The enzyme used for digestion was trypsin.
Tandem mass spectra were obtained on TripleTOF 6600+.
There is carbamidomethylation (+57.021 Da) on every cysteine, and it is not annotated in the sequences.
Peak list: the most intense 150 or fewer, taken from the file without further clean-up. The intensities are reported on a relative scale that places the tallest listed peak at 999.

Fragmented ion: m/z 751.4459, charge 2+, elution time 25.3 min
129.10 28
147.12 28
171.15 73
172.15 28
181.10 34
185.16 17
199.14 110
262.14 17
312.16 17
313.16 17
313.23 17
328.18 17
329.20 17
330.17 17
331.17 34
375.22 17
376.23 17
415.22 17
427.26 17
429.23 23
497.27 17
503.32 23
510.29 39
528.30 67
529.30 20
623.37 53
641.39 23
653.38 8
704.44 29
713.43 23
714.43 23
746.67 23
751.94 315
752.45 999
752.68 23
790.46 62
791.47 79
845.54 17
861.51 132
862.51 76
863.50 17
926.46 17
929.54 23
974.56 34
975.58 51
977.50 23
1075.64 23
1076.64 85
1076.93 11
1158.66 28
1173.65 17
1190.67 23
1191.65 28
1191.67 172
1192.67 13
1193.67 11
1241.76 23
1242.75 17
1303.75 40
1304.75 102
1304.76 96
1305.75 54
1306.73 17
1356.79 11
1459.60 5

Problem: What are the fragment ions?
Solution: 262.14 (y2), 375.22 (y3), 503.32 (y4), 790.46 (y7), 861.51 (y8), 1075.64 (y10), 1190.67 (y11), 1303.75 (y12), 199.14 (b2), 427.26 (b4), 528.30 (b5), 641.39 (b6), 129.10 (y1-H2O), 1173.65 (y11-NH3), 510.29 (b5-H2O), 623.37 (b6-H2O), 171.15 (a2), 312.16 (int IDT-H2O), 328.18 (int VID), 330.17 (int IDT), 429.23 (int VIDT), 529.30 (b5 isotope), 862.51 (y8 isotope)

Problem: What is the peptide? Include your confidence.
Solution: VVIDTIASSLKLDK (99%)

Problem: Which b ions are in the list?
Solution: b2, b4, b5 and b6.

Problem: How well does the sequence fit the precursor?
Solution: Calculated m/z 751.4454 implies an error of +0.6 ppm.

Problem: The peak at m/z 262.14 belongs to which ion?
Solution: At m/z 262.14: y2, corresponding to the last 2 residues (DK), charge 1+.

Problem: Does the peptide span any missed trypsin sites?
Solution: Cleavage did not occur after K11; the total is 1.